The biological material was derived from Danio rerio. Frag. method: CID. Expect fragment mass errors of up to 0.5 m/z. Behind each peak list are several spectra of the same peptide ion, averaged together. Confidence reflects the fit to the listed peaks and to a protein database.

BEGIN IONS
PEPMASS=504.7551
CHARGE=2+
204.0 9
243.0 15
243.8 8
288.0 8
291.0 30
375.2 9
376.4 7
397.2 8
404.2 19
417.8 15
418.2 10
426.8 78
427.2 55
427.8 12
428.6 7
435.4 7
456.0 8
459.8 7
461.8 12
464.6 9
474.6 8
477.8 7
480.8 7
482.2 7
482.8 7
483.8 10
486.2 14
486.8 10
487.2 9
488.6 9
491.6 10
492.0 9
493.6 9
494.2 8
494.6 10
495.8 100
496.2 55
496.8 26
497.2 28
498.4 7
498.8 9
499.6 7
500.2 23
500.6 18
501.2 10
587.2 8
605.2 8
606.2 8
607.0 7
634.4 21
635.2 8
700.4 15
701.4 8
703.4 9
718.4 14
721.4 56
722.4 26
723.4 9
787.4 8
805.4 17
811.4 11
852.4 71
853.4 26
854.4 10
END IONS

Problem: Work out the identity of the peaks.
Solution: y3 at 291.0, b4 at 375.2, y4 at 404.2, y8 2+ at 426.8, b5-H2O at 486.2, parent-H2O 2+ at 495.8, b6-H2O at 587.2, b6 at 605.2, y6 at 634.4, b7-H2O at 700.4, b7-H2O M+1 at 701.4, y7-H2O at 703.4, b7 at 718.4, y7 at 721.4, y7 M+1 at 722.4, b8-H2O at 787.4, b8 at 805.4, y8 at 852.4, y8 M+1 at 853.4

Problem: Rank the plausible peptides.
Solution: GVMSETISGK, 99%

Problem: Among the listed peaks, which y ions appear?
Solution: y3, y4, y6, y7 and y8.

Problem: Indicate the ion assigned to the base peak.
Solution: What appears at m/z 495.8 is parent-H2O 2+, namely the whole peptide after loss of water.